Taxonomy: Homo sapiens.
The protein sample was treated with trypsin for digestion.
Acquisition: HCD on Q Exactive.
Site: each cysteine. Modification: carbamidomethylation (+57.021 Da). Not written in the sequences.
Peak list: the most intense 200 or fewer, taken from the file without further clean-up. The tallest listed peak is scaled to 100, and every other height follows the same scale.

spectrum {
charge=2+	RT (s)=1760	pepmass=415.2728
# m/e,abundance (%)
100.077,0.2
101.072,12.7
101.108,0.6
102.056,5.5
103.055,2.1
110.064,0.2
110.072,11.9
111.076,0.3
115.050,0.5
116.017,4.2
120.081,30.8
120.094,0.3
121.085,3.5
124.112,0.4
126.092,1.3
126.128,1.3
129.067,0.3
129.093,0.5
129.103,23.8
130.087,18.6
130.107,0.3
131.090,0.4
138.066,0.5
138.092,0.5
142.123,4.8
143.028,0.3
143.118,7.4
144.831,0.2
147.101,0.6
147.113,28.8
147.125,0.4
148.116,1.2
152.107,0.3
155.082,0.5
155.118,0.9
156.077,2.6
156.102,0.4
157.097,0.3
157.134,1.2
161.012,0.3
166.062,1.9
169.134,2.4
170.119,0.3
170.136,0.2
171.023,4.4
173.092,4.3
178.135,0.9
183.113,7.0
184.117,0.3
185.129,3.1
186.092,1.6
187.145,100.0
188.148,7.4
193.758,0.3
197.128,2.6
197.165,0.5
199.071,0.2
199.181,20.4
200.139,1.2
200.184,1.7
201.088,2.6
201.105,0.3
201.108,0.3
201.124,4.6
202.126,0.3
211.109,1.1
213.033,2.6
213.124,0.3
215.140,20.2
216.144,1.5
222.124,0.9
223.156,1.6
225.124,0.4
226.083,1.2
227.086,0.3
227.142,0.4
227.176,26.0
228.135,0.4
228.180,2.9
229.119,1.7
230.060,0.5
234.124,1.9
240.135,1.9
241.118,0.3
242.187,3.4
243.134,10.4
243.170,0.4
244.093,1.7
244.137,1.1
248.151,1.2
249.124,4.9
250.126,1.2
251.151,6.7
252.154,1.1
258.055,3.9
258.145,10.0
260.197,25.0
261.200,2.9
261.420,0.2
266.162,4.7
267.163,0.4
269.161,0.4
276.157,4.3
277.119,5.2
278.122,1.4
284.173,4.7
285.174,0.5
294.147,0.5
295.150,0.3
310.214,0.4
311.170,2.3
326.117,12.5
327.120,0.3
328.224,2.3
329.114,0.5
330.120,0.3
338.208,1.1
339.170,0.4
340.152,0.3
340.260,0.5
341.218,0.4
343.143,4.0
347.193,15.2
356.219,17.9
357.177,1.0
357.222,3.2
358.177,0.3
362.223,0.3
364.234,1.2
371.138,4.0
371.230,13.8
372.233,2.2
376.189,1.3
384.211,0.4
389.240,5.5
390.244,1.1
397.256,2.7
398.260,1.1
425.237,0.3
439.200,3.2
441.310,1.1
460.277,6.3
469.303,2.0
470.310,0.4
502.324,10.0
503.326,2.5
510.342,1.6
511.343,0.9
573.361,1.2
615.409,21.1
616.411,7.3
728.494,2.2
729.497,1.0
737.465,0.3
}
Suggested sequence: ITLLELK - 0.75 / anything else - 0.25
Observed mass: 828.531 Da
Marked peaks: 147.113: y1; 260.197: y2; 389.240: y3; 502.324: y4; 615.409: y5; 215.140: b2; 328.224: b3; 441.310: b4; 129.103: y1-H2O; 130.087: y1-NH3; 242.187: y2-H2O; 243.170: y2-NH3; 371.230: y3-H2O; 197.128: b2-H2O; 310.214: b3-H2O; 187.145: a2; 199.181: LL-CO internal; 225.124: LE-H2O internal; 227.176: LL internal; 243.134: LE internal; 338.208: LLE-H2O internal; 356.219: LLE internal; 469.303: LLEL internal; 101.108: imm. K; 102.056: imm. E; 130.107: y1-H2O M+1; 131.090: y1-NH3 M+1; 148.116: y1 M+1; 188.148: a2 M+1; 200.184: LL-CO internal M+1; 216.144: b2 M+1; 228.180: LL internal M+1; 244.137: LE internal M+1; 261.200: y2 M+1; 357.222: LLE internal M+1; 372.233: y3-H2O M+1; 390.244: y3 M+1; 470.310: LLEL internal M+1; 503.326: y4 M+1; 616.411: y5 M+1